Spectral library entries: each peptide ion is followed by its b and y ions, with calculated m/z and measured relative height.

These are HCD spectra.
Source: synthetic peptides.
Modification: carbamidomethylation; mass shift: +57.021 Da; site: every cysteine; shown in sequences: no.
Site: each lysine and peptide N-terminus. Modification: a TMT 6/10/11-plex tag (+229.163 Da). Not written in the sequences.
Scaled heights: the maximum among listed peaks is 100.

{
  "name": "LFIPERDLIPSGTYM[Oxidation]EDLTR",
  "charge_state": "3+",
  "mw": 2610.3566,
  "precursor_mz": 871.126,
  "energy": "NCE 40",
  "MZ": [175.119, 276.167, 343.254, 389.251, 490.323, 493.305, 504.278, 550.819, 603.407, 607.361, 633.320, 663.903, 712.429, 755.945, 780.356, 784.456, 829.502, 834.980, 916.511, 1100.630, 1213.714, 1285.573, 1326.798],
  "int": [67, 10, 61, 100, 80, 9, 24, 72, 98, 28, 11, 30, 3, 4, 1, 11, 13, 16, 9, 9, 8, 4, 14],
  "ion": ["y1", "y2", "b1", "y3", "b2", "b6 2+", "y4", "b7 2+", "b3", "b8 2+", "y5", "b9 2+", "b10 2+", "b11 2+", "y6", "b12 2+", "b5", "b13 2+", "b14 2+", "b7", "b8", "y11", "b9"]
}

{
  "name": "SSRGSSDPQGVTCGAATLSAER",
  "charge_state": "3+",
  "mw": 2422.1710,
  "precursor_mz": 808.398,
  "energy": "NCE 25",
  "MZ": [175.119, 453.728, 566.283, 568.772, 594.794, 644.328, 676.362, 694.852, 747.400, 759.372, 774.867, 803.378, 838.897, 874.415, 875.458, 906.448, 1035.489, 1125.037, 1136.536, 1292.626, 1517.738],
  "int": [2, 100, 1, 1, 1, 5, 1, 4, 2, 3, 2, 4, 2, 2, 3, 3, 4, 2, 5, 1, 23],
  "ion": ["y1", "b7 2+", "b9 2+", "y11 2+", "b10 2+", "b11 2+", "y6", "b12 2+", "y7", "y15 2+", "b13 2+", "b14 2+", "b15 2+", "b16 2+", "y9", "b7", "y10", "b21 2+", "y11", "y13", "y15"]
}

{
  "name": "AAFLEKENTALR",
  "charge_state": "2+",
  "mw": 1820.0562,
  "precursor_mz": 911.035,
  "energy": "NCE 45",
  "MZ": [175.119, 288.203, 301.207, 359.240, 372.244, 460.288, 519.313, 559.852, 574.331, 632.397, 681.395, 703.373, 761.440, 1060.631, 1189.674, 1302.758, 1361.783, 1520.863, 1646.952],
  "int": [80, 7, 100, 13, 87, 14, 83, 3, 33, 33, 8, 7, 34, 11, 10, 5, 4, 6, 4],
  "ion": ["y1", "y2", "b1", "y3", "b2", "y4", "b3", "b6 2+", "y5", "b4", "b8 2+", "y6", "b5", "y7", "y8", "y9", "b8", "y11", "b11"]
}

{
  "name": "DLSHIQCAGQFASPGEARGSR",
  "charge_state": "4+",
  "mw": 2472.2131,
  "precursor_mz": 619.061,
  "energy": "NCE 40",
  "MZ": [175.119, 262.151, 273.659, 306.158, 319.172, 338.180, 341.690, 345.197, 398.232, 415.217, 458.281, 458.733, 462.261, 494.252, 542.276, 545.313, 546.311, 560.262, 567.786, 577.795, 606.306, 631.815, 660.326, 670.335, 682.372, 695.845, 775.860, 829.427, 839.889, 896.431, 916.460, 923.515, 987.497, 1134.565],
  "int": [22, 2, 16, 2, 9, 2, 53, 20, 15, 16, 24, 13, 19, 15, 6, 100, 31, 2, 22, 3, 7, 7, 27, 4, 66, 24, 32, 11, 19, 4, 7, 4, 5, 2],
  "ion": ["y1", "y2", "y5 2+", "y9 3+", "y3", "y6 2+", "b4 2+", "b1", "b5 2+", "y8 2+", "b2", "y9 2+", "b6 2+", "y10 2+", "b7 2+", "b3", "y5", "y16 3+", "y11 2+", "b8 2+", "b9 2+", "y12 2+", "y13 2+", "b10 2+", "b4", "y14 2+", "y15 2+", "y8", "y16 2+", "y17 2+", "y9", "b6", "y10", "y11"]
}